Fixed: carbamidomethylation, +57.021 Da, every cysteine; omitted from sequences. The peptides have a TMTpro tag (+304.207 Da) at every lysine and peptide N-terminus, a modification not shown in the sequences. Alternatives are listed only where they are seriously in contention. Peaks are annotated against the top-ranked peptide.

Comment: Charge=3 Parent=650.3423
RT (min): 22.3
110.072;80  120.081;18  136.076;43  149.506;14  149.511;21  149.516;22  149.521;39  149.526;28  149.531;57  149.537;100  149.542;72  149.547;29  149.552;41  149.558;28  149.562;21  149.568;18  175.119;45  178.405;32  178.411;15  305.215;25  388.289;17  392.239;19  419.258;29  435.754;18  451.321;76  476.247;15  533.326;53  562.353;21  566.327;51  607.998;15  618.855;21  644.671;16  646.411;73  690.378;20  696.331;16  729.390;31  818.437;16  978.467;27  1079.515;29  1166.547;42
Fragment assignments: [(175.119, "y(1)"), (476.247, "y(4)"), (690.378, "y(6)"), (818.437, "y(7)"), (978.467, "y(8)"), (1079.515, "y(9)"), (1166.547, "y(10)"), (533.326, "b(2)"), (646.411, "b(3)"), (392.239, "b(4)^2"), (435.754, "b(5)^2"), (644.671, "precursor-17^3"), (110.072, "H immonium"), (305.215, "whole tag")]
Hits:
#1 VELHSTCQTISVDR	high, 99%
Monoisotopic mass: 1948.0009 Da
Mass error: +2.2 ppm
Backbone bonds with an ion: 9 of 13
Source protein: Transcription elongation factor SPT5 (SUPT5H, O00267)
Position in protein: 734-747
Protein's organism: Homo sapiens
Neutral mass: 1948.005 Da

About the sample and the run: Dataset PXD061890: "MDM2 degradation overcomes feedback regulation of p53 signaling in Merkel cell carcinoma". The sample originates from Homo sapiens. Proteolysis: trypsin. Instrument and fragmentation method: Orbitrap Fusion Lumos, HCD.